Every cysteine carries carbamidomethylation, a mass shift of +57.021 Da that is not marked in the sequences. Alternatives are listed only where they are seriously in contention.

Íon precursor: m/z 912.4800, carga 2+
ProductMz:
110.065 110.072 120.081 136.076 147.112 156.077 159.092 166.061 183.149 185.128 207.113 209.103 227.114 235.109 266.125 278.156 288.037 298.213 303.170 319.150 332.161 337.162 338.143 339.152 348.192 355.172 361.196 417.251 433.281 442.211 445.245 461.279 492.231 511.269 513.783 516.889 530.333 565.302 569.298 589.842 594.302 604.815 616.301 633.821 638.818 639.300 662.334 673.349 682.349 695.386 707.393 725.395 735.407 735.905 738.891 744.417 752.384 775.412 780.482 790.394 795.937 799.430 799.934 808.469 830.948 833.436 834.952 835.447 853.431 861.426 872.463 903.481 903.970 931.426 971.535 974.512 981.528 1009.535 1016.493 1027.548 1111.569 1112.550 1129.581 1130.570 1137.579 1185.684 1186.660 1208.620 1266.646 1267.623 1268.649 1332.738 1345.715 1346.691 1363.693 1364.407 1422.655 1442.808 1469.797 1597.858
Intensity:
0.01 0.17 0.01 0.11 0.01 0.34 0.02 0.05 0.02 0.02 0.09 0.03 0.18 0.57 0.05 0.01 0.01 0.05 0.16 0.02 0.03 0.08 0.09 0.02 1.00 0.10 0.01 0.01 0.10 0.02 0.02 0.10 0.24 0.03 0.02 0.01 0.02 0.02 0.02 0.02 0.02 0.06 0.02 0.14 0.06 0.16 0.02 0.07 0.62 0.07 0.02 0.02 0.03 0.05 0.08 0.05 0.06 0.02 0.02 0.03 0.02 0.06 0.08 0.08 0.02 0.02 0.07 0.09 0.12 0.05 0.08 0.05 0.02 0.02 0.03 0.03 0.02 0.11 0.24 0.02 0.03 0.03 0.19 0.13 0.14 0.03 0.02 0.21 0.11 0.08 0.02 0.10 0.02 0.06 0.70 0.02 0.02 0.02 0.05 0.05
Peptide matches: {"YALLPHLYTLFHQAH": "99%"}
Modified residues: none
Formula: C89H126N22O20
Monoisotopic mass: 1822.9519 Da
Error: -3.5 ppm
Bonds covered: 14 of 14
Protein match: Lysosomal alpha-glucosidase (GAA, P10253)
Position in protein: 703-717
Organism: Homo sapiens
Observed mass: 1822.945 Da
Order not shown by the fragments: none
What each peak is: [(156.077, "y1"), (227.114, "y2"), (355.172, "y3"), (492.231, "y4"), (639.300, "y5"), (752.384, "y6"), (853.431, "y7"), (1016.493, "y8"), (1129.581, "y9"), (1266.646, "y10"), (633.821, "y10++"), (1363.693, "y11"), (682.349, "y11++"), (738.891, "y12++"), (830.948, "y14++"), (235.109, "b2"), (348.192, "b3"), (461.279, "b4"), (695.386, "b6"), (808.469, "b7"), (971.535, "b8"), (1332.738, "b11"), (1469.797, "b12"), (735.407, "b12++"), (1597.858, "b13"), (799.430, "b13++"), (834.952, "b14++"), (209.103, "y2-H2O"), (337.162, "y3-H2O"), (338.143, "y3-NH3"), (1111.569, "y9-H2O"), (1112.550, "y9-NH3"), (673.349, "y11-H2O++"), (207.113, "a2"), (433.281, "a4"), (780.482, "a7"), (903.481, "p-H2O++"), (903.970, "p-NH3++"), (185.128, "internal AL"), (266.125, "internal HQ"), (298.213, "internal ALL"), (511.269, "internal PHLY"), (725.395, "internal PHLYTL"), (110.072, "imm H"), (120.081, "imm F"), (136.076, "imm Y"), (799.934, "b13++ isotope"), (835.447, "b14++ isotope")]

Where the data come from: Sample: Homo sapiens. Tandem mass spectra were obtained by HCD.